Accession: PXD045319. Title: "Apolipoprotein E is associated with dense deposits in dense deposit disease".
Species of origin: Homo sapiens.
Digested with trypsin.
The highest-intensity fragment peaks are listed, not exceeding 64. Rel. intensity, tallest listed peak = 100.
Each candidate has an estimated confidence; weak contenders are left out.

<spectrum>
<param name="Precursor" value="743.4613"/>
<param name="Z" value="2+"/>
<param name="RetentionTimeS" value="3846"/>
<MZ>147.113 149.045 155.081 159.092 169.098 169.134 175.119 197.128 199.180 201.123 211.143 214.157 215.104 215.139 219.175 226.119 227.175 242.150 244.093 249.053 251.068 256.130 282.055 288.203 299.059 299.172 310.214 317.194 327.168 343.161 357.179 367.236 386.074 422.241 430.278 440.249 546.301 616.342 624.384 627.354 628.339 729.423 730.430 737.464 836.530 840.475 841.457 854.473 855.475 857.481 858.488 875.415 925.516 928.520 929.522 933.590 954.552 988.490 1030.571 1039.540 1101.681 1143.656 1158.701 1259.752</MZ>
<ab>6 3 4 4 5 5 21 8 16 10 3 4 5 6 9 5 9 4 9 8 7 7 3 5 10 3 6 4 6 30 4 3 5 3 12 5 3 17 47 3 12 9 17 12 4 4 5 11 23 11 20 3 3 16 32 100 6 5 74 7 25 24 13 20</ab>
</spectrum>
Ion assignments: y1 = 175.119, y2 = 288.203, y4 = 430.278, y6 = 624.384, y7 = 737.464, y8 = 836.530, y9 = 933.590, y11 = 1101.681, y12 = 1158.701, y13 = 1259.752, b2 = 227.175, b3-H2O = 310.214, b4-H2O = 367.236, a2 = 199.180, internal GPA = 226.119, internal TGP = 256.130, internal TGPA = 327.168
Sequence: IITGPAPVLPPAALR [confident, 99%]
Modifications: none | Mass error: +0.1 ppm | Intensity explained: 40% | Cleavages seen: 10 of 14 | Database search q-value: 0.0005 | Protein: KH domain-containing RNA-binding protein QKI (QKI, Q96PU8) | Species: Homo sapiens | Precursor neutral mass: 1484.908 Da
Apparently also in the isolation window: VDQLTAQLADLAAR/2 at m/z 742.91, with b2 = 215.104, y3 = 317.194, b3 = 343.161, y6 = 616.342, y7 = 729.423, y8 = 857.481, y9 = 928.520